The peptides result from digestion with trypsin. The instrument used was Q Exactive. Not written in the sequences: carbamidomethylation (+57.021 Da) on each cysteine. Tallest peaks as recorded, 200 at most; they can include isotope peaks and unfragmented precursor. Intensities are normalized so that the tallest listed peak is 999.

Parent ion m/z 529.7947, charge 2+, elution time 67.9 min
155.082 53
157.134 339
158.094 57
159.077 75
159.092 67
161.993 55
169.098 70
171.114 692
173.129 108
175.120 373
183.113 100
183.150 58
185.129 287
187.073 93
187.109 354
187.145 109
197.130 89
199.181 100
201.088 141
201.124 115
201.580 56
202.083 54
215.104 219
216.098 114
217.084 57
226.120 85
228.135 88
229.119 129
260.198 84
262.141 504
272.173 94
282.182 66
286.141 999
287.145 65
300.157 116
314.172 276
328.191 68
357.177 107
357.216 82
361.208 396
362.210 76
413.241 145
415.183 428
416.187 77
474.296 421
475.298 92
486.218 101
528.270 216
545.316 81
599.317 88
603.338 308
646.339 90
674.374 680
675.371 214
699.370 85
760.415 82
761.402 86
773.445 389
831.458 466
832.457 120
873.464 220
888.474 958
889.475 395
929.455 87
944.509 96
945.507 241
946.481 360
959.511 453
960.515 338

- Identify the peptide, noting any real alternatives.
  VADVAELVDK (probable)

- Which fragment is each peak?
  262.141 (y2), 361.208 (y3), 474.296 (y4), 603.338 (y5), 674.374 (y6), 773.445 (y7), 888.474 (y8), 959.511 (y9), 171.114 (b2), 286.141 (b3), 159.077 (internal-AD-CO), 187.073 (internal-AD), 187.109 (internal-DV-CO), 201.088 (internal-AE), 215.104 (internal-DV), 300.157 (internal-VAE), 314.172 (internal-AEL), 328.191 (internal-LVD), 357.177 (internal-ADVA), 413.241 (internal-VAEL), 415.183 (internal-DVAE), 287.145 (b3 isotope), 362.210 (y3 isotope), 416.187 (internal-DVAE isotope), 475.298 (y4 isotope), 889.475 (y8 isotope), 960.515 (y9 isotope)

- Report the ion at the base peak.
  Ion b3 is the peak at m/z 286.141: the first 3 residues (VAD), charge 1+.

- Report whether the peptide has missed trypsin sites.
  The peptide contains none.